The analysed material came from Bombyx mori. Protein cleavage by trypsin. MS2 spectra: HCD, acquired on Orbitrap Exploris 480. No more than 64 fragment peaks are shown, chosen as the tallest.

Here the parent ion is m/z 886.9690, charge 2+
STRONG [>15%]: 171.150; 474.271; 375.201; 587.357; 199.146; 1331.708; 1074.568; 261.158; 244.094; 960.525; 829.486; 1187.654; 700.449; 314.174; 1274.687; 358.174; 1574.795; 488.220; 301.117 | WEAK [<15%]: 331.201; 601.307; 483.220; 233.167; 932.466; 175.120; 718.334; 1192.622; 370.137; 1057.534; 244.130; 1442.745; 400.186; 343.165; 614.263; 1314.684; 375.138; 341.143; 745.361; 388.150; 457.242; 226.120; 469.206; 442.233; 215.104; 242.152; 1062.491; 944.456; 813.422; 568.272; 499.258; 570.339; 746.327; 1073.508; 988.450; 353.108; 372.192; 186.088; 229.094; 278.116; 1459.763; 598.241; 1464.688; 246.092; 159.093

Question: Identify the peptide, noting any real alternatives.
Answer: VVDQGSLNMEIIVNNK
Match confidence: high

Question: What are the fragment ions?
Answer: 171.150 a2 | 474.271 y4 | 375.201 y3 | 587.357 y5 | 199.146 b2 | 1331.708 y12 | 1074.568 y9 | 261.158 y2 | 244.094 internal DQ | 960.525 y8 | 829.486 y7 | 1187.654 y10 | 314.174 b3 | 1274.687 y11 | 358.174 y3-NH3 | 1574.795 y14 | 488.220 internal LNME | 301.117 internal DQG | 1057.534 y9-NH3 | 244.130 y2-NH3 | 1442.745 y13-NH3 | 400.186 internal VDQG | 343.165 internal VDQ | 1314.684 y12-NH3 | 375.138 internal NME | 388.150 internal DQGS | 457.242 y4-NH3 | 442.233 b4 | 215.104 internal VD | 944.456 b9 | 813.422 b8 | 568.272 b6-H2O | 499.258 b5 | 1073.508 b10 | 372.192 internal GSLN | 186.088 internal QG | 229.094 internal NN | 1459.763 y13 | 246.092 internal NM